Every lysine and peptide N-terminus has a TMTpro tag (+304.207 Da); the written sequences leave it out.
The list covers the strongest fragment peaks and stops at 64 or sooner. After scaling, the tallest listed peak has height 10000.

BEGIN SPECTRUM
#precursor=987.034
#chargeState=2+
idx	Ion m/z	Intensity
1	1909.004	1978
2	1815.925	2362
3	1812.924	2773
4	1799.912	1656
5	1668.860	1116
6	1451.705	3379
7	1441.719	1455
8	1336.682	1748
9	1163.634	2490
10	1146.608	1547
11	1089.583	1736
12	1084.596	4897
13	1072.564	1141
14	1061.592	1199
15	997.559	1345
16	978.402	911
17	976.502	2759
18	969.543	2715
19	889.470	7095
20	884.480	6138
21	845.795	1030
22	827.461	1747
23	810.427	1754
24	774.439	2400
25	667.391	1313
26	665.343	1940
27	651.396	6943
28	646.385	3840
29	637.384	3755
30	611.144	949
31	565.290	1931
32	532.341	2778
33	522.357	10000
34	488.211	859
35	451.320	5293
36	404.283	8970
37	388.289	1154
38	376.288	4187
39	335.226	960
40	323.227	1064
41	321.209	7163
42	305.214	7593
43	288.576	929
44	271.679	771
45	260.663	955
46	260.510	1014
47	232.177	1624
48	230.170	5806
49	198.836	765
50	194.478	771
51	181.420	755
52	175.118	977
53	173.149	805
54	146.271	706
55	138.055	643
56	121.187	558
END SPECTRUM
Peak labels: 451.320 y_1 +K | 522.357 y_2 +A | 637.384 y_3 +D | 827.461 y_4 +W(kyn) | 884.480 y_5 +G | 997.559 y_6 +L | 1084.596 y_7 +S | 1441.719 y_10 +NQD | 404.283 b_1 +V | 532.341 b_2 +Q | 646.385 b_3 +N | 774.439 b_4 +Q | 889.470 b_5 +D | 976.502 b_6 +S | 1089.583 b_7 +L | 1146.608 b_8 +G | 1336.682 b_9 +W(kyn) | 1451.705 b_10 +D | 810.427 y_4-NH3 | 1072.564 b_7-NH3 | 376.288 a_1 | 1061.592 a_7 | 305.214 tag ion
Candidate sequences:
1) VQNQDSLGW(kyn)DAK (strong, 90%)
Modifications: oxidation to kynurenine on W9
Share of listed intensity explained: 60%
Cleavages seen: 11 of 11
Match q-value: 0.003
Source protein: Iron-sulfur clusters transporter ABCB7, mitochondrial (Abcb7, Q61102)
Precursor neutral mass: 1972.053 Da
Order not shown by the fragments: none

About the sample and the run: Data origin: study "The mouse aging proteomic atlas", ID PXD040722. The sample originates from Mus musculus. Sample details: strain: C57BL/6J; genotype: wild type; mixed in run: ages 6, 15, 24 and 30 months. The proteins had been digested by trypsin. Acquisition instrument: Orbitrap Fusion Lumos.